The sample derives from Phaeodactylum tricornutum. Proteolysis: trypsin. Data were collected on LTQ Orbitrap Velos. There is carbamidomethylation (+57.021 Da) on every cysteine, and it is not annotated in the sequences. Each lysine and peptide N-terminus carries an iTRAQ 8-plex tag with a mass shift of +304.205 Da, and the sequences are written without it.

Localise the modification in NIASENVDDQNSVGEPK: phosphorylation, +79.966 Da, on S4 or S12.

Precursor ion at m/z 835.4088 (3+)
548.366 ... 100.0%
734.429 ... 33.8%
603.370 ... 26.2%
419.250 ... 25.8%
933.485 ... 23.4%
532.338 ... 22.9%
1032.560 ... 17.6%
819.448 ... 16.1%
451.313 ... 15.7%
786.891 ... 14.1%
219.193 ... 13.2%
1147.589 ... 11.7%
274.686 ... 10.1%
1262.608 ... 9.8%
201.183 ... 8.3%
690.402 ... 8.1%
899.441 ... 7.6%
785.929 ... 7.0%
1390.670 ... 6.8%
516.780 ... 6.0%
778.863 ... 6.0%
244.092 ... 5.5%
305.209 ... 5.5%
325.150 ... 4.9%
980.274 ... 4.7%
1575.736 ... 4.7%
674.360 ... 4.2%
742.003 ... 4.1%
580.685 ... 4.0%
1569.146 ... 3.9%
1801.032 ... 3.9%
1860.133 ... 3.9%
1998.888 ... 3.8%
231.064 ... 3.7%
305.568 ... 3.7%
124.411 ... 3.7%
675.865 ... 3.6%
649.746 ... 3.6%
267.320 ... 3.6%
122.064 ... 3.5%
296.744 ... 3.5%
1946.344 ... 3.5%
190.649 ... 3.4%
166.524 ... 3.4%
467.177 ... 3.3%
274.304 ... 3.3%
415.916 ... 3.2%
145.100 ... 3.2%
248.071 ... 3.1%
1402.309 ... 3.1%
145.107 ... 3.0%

A fit to b5 at 819.448, b6 at 933.485 and b7 at 1032.560 is obtained with S12 and not with S4. It sits on S12: NIASENVDDQNS[Phospho]VGEPK.

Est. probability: 99%
Ion assignments:
  548.366 y2
  734.429 y4
  603.370 b3
  419.250 b1
  933.485 b6
  532.338 b2
  1032.560 b7
  819.448 b5
  451.313 y1
  1147.589 b8
  274.686 y2++
  1262.608 b9
  690.402 b4
  1390.670 b10
  244.092 internal EN
  305.209 whole tag